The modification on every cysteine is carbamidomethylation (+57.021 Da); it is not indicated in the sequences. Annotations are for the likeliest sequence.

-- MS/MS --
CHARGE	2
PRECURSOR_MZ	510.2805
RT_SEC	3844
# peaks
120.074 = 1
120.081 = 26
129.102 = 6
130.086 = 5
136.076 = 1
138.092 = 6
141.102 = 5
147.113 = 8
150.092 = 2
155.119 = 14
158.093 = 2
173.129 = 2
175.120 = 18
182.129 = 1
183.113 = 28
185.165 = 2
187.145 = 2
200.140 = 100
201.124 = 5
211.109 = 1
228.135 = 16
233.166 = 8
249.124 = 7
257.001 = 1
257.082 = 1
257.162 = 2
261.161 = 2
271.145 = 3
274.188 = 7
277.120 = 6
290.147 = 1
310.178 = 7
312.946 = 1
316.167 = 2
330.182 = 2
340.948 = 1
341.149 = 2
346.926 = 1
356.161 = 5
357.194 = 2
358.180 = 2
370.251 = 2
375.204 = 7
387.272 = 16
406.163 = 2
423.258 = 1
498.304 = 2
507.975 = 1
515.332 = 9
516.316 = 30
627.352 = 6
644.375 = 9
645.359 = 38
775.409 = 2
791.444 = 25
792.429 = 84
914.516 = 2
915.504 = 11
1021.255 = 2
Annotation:
175.120: y1 +R
274.188: y2 +V
387.272: y3 +L
516.316: y4 +Q[Deamidated]
645.359: y5 +E
792.429: y6 +F
228.135: b2 +NL
375.204: b3 +F
158.093: y1-NH3
257.162: y2-NH3
498.304: y4-H2O
627.352: y5-H2O
775.409: y6-NH3
211.109: b2-NH3
357.194: b3-H2O
358.180: b3-NH3
200.140: a2
233.166: int. LF-CO
249.124: int. FE-CO
261.161: int. LF
277.120: int. FE
406.163: int. FEQ[Deamidated]
120.081: F immonium
Proposed sequence: NLFEQ[Deamidated]LVR (99%)
Modified residues: deamidation on Q5 | Monoisotopic mass: 1018.5447 Da | Explained intensity: 68% | Organism: Homo sapiens | Precursor neutral mass: 1018.546 Da

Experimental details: Organism(s): Homo sapiens. The peptides come from proteins digested with trypsin. Spectra were acquired by HCD fragmentation.